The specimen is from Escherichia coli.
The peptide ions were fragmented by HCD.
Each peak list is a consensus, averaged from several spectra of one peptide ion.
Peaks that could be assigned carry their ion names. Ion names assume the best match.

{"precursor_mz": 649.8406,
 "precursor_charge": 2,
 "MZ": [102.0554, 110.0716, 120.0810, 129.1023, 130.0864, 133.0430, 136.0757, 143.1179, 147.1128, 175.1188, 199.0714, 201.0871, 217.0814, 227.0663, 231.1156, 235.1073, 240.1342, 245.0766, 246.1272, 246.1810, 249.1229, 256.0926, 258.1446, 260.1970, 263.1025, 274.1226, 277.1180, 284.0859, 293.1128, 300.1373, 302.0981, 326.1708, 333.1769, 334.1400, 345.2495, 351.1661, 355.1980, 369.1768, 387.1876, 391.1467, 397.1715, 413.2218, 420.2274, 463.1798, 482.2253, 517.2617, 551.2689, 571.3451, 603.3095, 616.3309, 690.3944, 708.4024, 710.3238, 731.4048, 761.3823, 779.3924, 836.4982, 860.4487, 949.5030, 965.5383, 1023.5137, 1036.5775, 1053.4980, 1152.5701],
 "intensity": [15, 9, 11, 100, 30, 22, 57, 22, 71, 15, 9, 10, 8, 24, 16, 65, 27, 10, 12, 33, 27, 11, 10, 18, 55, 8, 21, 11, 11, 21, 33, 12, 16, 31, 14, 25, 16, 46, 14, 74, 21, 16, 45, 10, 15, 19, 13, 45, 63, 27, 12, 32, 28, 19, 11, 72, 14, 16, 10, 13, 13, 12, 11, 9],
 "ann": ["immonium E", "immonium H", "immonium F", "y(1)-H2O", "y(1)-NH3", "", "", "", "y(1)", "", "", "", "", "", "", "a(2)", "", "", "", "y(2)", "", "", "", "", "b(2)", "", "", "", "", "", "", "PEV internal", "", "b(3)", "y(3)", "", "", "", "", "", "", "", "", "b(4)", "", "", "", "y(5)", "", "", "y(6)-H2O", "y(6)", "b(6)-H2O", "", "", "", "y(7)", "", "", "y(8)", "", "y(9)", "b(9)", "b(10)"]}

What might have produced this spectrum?
DFAEKHPEVVK [99%]